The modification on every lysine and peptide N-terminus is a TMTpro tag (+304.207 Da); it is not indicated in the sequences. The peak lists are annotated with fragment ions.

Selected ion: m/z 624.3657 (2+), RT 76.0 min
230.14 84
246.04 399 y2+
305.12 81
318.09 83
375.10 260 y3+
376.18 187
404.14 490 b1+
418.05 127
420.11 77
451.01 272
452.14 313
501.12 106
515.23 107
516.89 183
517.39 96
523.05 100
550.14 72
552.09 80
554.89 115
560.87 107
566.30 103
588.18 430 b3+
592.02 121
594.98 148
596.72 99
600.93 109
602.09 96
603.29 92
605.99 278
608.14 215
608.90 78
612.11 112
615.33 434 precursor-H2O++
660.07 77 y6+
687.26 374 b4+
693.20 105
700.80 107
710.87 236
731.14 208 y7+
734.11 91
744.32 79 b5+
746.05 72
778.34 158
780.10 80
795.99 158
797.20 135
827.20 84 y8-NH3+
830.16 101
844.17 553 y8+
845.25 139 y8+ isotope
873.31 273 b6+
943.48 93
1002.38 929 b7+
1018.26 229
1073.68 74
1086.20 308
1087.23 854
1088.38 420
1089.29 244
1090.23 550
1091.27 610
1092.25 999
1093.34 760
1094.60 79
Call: VLAVGEEAR
Chance of being right: 99%
PTMs: only the fixed ones
Elemental formula: C48[13C]7H95N13[15N]2O17
Theoretical neutral mass: 1246.7206 Da
Backbone bonds with an ion: 7 of 8
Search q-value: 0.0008
Observed mass: 1246.717 Da
Residues whose order the peaks leave open: A8-R9

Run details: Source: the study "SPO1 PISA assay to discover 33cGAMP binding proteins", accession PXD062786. The sample was sourced from Bacillus phage SPO1. Recorded for this sample: material: phage-infected cell lysate; extract: soluble protein after heat treatment (PISA); multiplexed conditions: buffer control, 3′3′-cGAMP 200 µM, 3′3′-cGG 200 µM; heat gradient 48–58 °C. Proteins were proteolysed with trypsin. Data were collected with CID fragmentation on Orbitrap Eclipse. Fragment tolerance: 0.5 m/z.